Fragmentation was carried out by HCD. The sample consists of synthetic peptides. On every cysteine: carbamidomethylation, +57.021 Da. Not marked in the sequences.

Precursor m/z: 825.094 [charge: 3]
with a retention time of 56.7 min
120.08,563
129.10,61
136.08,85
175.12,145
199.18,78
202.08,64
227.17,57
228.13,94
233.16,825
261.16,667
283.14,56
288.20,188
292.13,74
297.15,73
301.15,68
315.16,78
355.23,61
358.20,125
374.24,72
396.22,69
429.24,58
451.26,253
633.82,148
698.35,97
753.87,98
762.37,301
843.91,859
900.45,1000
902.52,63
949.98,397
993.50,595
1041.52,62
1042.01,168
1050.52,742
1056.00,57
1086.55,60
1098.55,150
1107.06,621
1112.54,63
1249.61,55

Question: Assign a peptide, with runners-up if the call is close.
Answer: FLLNSVLYQEYSDVASARELR (very strong)

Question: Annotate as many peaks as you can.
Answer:
- 175.12: y1
- 288.20: y2
- 451.26: y8²⁺
- 633.82: y11²⁺
- 698.35: y12²⁺
- 762.37: y13²⁺
- 843.91: y14²⁺
- 900.45: y15²⁺
- 949.98: y16²⁺
- 993.50: y17²⁺
- 1050.52: y18²⁺
- 1107.06: y19²⁺
- 261.16: b2
- 374.24: b3
- 1086.55: y10-NH3
- 1249.61: y11-NH3
- 753.87: y13-NH3²⁺
- 1041.52: y18-H2O²⁺
- 1042.01: y18-NH3²⁺
- 1098.55: y19-NH3²⁺
- 233.16: a2
- 199.18: LL-CO internal
- 202.08: NS internal
- 227.17: LL internal
- 228.13: LN internal
- 283.14: NSV-H2O internal
- 292.13: YQ internal
- 297.15: LNS-H2O internal
- 301.15: NSV internal
- 315.16: LNS internal
- 120.08: immonium F
- 136.08: immonium Y

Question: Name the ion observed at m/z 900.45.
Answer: What appears at m/z 900.45 is y15²⁺, namely the last 15 residues (LYQEYSDVASARELR), charge 2+.